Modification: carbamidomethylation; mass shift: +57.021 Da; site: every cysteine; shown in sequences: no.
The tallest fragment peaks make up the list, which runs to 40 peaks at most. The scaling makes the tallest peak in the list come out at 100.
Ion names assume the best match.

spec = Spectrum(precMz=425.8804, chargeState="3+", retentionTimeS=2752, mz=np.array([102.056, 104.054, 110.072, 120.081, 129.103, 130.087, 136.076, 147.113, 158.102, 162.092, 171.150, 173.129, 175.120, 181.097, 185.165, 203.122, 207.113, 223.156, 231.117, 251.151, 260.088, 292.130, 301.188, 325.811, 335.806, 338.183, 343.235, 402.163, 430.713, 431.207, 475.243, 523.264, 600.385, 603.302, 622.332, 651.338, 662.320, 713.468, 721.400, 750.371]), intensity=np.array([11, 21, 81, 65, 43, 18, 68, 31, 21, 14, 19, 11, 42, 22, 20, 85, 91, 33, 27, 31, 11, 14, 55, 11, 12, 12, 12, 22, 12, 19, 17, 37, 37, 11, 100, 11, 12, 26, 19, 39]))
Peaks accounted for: 104.054 = immonium M; 129.103 = y1-H2O; 130.087 = y1-NH3; 147.113 = y1; 260.088 = b3; 301.188 = y3; 402.163 = b5; 662.320 = y6
Proposed peptide: SGDAAIVDM[Oxidation]VPGK
Confidence: 85%
Next best: other (15%)
PTMs: oxidation on M9 | Formula: C53H90N14O20S | Calculated monoisotopic mass: 1274.6177 Da | Error: +1.3 ppm | Residues whose order the peaks leave open: S1-D3, I6-V7, D8-V10, P11-G12

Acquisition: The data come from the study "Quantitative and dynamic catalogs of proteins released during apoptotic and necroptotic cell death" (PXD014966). The sample derives from Homo sapiens. Conditions of this sample: time: 3 h; method: label-free. The proteins had been digested by trypsin. Fragmented by HCD.